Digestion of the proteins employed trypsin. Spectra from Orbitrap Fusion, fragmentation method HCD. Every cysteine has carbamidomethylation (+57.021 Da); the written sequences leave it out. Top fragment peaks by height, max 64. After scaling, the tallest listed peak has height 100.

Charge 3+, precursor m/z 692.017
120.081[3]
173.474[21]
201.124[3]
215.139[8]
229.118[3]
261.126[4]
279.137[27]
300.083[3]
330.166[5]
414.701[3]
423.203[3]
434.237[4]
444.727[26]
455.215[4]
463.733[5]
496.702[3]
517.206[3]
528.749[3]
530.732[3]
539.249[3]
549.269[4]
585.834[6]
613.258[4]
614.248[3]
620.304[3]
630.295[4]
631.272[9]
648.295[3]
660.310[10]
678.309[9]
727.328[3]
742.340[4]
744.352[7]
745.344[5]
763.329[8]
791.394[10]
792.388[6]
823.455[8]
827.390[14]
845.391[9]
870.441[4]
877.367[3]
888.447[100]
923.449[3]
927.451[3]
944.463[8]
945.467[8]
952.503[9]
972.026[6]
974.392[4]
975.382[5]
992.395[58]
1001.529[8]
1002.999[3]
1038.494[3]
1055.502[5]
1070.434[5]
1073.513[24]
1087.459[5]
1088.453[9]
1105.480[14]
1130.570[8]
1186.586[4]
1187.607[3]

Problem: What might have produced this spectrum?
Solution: DKDGNTITVEIPLEDTWK
How sure: 99%
Not ruled out: nothing close

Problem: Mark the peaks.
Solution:
* 201.12 = int. TV
* 215.14 = int. TI
* 229.12 = int. VE
* 330.17 = int. TVE
* 423.20 = b8++
* 434.24 = y3+
* 444.73 = y7++
* 455.22 = int. PLED
* 463.73 = b9-H2O++
* 528.75 = b10-NH3++
* 549.27 = y4+
* 613.26 = b6-H2O+
* 614.25 = b6-NH3+
* 631.27 = b6+
* 678.31 = y5+
* 727.33 = b7-NH3+
* 742.34 = int. PLEDTW
* 744.35 = b7+
* 791.39 = y6+
* 827.39 = b8-H2O+
* 845.39 = b8+
* 870.44 = y7-H2O+
* 888.45 = y7+
* 927.45 = b9-NH3+
* 944.46 = b9+
* 945.47 = b9+ isotope
* 1001.53 = y8+
* 1055.50 = b10-H2O+
* 1073.51 = b10+
* 1130.57 = y9+
* 1186.59 = b11+

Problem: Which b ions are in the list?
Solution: b6, b7, b8, b9, b10 and b11.